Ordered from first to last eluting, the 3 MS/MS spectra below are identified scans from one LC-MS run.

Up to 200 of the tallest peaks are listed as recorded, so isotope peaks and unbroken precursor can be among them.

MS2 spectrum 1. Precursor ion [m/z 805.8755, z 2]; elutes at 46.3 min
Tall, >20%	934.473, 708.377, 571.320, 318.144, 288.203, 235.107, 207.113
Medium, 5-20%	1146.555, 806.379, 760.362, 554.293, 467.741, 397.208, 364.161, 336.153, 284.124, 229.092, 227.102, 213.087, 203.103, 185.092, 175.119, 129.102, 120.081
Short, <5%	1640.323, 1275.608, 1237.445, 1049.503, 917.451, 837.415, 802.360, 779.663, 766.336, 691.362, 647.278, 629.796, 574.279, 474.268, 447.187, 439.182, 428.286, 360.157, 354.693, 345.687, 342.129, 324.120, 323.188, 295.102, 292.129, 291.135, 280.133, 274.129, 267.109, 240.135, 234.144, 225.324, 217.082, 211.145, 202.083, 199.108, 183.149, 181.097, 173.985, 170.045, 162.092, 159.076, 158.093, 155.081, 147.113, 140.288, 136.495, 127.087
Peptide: SFTEPDPEHPGELR
Assignment confidence: very strong, 99%
Molecular formula: C70H103N19O25
Theoretical neutral mass: 1609.7372 Da
Precursor mass error: -0.5 ppm
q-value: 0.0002
Taxon: Saccharomyces cerevisiae
Interpreted peaks: y1 175.12 | y2 288.20 | y4 474.27 | y5 571.32 | y6 708.38 | y7 837.42 | y8 934.47 | y8(2+) 467.74 | y9 1049.50 | y10 1146.56 | y11 1275.61 | b2 235.11 | b3 336.15 | y1-17 158.09 | y5-17 554.29 | y8-17 917.45 | b3-18 318.14 | b4-18 447.19 | a2 207.11 | internal-PG-28 127.09 | internal-PG 155.08 | internal-PD-28 185.09 | internal-EP-28 199.11 | internal-PD 213.09 | internal-EP 227.10 | internal-EH 267.11 | internal-PGE 284.12 | internal-EPD-18 324.12 | internal-EPD 342.13 | internal-PEH 364.16 | internal-PGEL 397.21 | internal-EPDP 439.18 | internal-PEHPGE 647.28 | immonium F 120.08

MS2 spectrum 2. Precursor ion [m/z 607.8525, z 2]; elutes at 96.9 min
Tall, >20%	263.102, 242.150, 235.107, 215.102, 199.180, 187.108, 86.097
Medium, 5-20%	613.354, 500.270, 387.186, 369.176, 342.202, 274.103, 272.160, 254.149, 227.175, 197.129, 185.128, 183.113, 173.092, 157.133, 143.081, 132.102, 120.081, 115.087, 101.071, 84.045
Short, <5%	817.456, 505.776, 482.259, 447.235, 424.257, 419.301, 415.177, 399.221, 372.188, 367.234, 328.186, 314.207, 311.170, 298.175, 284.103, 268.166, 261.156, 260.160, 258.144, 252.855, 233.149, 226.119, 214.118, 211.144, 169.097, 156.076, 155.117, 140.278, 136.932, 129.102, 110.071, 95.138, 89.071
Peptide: ILDSALVTAAQL
Assignment confidence: strong, 85%
Molecular formula: C54H95N13O18
Theoretical neutral mass: 1213.6918 Da
Precursor mass error: -1.1 ppm
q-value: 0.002
Taxon: Saccharomyces cerevisiae
Interpreted peaks: y1 132.10 | y2 260.16 | b2 227.18 | b3 342.20 | b5 500.27 | b6 613.35 | y2-18 242.15 | b5-18 482.26 | a2 199.18 | a3 314.21 | internal-SAL-18 254.15 | internal-SAL 272.16 | internal-DSA 274.10 | internal-TAAQ 372.19 | internal-LDSA 387.19 | immonium Q-17 84.05 | immonium L/I 86.10 | immonium Q 101.07

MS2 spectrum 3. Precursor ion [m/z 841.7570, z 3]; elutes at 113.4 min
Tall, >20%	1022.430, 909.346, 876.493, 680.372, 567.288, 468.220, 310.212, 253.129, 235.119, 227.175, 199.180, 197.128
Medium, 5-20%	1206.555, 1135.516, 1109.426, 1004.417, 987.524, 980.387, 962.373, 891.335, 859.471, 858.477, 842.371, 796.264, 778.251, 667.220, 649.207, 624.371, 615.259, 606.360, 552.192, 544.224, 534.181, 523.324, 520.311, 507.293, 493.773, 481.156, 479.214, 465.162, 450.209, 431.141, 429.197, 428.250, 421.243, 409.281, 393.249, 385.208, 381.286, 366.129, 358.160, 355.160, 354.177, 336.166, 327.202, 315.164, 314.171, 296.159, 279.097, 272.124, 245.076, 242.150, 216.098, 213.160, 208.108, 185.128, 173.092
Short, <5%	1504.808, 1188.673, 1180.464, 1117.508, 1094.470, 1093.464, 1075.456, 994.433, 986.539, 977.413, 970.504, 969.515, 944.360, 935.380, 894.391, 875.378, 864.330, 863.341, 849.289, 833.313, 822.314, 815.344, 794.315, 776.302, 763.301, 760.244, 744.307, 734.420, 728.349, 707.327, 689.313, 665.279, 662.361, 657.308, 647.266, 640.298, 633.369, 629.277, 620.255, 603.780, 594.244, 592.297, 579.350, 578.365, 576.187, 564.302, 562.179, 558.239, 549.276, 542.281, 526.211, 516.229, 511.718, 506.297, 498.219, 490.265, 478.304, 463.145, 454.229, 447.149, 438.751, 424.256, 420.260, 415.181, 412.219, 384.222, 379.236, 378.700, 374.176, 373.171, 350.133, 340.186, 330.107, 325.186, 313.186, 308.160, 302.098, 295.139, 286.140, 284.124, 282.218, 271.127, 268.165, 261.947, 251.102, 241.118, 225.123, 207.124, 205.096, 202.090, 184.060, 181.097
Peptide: LISDYDADELAEALQPVIVNTPH
Assignment confidence: very strong, 99%
Molecular formula: C112H175N27O39
Theoretical neutral mass: 2522.2540 Da
Precursor mass error: -1.9 ppm
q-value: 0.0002
Taxon: Saccharomyces cerevisiae
Interpreted peaks: y2 253.13 | y3 354.18 | y4 468.22 | y5 567.29 | y6 680.37 | y8 876.49 | y8(2+) 438.75 | y11 1188.67 | b2 227.18 | b5 592.30 | b6 707.33 | b9 1022.43 | b10 1135.52 | b11 1206.56 | y2-18 235.12 | y3-18 336.17 | y4-18 450.21 | y5-18 549.28 | y6-18 662.36 | y8-18 858.48 | y8-17 859.47 | y9-18 986.54 | y9-17 987.52 | y9-18(2+) 493.77 | b6-18 689.31 | b8-18 875.38 | b9-18 1004.42 | b10-18 1117.51 | a2 199.18 | a5 564.30 | a9 994.43 | internal-LA 185.13 | internal-PV 197.13 | internal-VI 213.16 | internal-NT 216.10 | internal-LQ 242.15 | internal-DE 245.08 | internal-DY-28 251.10 | internal-AEA 272.12 | internal-DY 279.10 | internal-ELA-18 296.16 | internal-DAD 302.10 | internal-PVI 310.21 | internal-ALQ 313.19 | internal-ELA 314.17 | internal-VNT 315.16 | internal-QPV 325.19 | internal-IVN 327.20 | internal-YDA 350.13 | internal-DEL 358.16 | internal-SDY 366.13 | internal-LAEA 385.21 | internal-PVIV 409.28 | internal-VNTP 412.22 | internal-IVNT 428.25 | internal-ADEL 429.20 | internal-DADE 431.14 | internal-DYDA 465.16 | internal-ISDY 479.21 | internal-SDYD 481.16 | internal-PVIVN 523.32 | internal-PVIVNT 624.37

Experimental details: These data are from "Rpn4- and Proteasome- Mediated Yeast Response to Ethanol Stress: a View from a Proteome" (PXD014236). Source organism: Saccharomyces cerevisiae. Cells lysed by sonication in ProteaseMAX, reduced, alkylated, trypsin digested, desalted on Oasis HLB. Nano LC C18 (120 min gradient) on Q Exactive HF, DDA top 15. Sample details: medium: YPD. The protease used was trypsin. Data acquired on Q Exactive HF.